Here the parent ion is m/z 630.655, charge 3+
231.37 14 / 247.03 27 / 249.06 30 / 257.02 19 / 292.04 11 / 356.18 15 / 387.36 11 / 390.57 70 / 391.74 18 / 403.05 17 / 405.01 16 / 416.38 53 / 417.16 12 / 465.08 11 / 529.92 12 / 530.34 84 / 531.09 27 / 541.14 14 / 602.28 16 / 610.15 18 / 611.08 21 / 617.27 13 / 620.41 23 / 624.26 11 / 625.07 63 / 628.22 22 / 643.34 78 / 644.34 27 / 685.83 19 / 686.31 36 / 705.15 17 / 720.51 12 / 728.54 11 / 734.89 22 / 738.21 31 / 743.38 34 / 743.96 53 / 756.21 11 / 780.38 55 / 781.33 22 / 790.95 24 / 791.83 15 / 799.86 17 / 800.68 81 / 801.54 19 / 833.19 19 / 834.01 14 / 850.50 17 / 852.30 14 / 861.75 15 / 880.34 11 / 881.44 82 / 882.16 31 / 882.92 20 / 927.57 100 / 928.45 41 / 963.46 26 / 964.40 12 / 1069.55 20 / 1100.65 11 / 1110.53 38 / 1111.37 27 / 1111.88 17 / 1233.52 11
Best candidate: KYLDDNTIFHLNPSGR
Conf.: high
Backbone bonds with an ion: 10 of 15 | From protein: S-adenosylmethionine synthase 3 (METK3, Q9SJL8) | Position in protein: 222-237 | Protein's organism: Arabidopsis thaliana
Explained peaks:
ion	m/z
y_8	927.57
y_5	530.34
y_15^2	881.44
y_6	643.34
y_7	780.38
y_4	416.38
y_8 13C	928.45
b_9	1110.53
y_12^2	686.31
y_13^2	743.38
b_12^2	738.21
y_6 13C	644.34
b_9 13C	1111.37
b_8	963.46
y_11^2	628.22
y_7 13C	781.33
y_14^2	799.86
b_5-H2O	617.27
b_8 13C	964.40
b_2	292.04
b_10^2	624.26

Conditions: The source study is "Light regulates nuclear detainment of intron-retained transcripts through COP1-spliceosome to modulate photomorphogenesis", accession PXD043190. The analysed material came from Arabidopsis thaliana. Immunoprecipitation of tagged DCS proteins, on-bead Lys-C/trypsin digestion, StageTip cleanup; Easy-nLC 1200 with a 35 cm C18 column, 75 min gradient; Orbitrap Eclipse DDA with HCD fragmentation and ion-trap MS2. Sample details: genotype: DCS5 overexpression (YFP tag); treatment: immunoprecipitation bait DCS5 (YFP tag). The sample was digested using trypsin. The data were collected using HCD fragmentation. Low-resolution MS/MS; allow 0.5 m/z on fragment masses.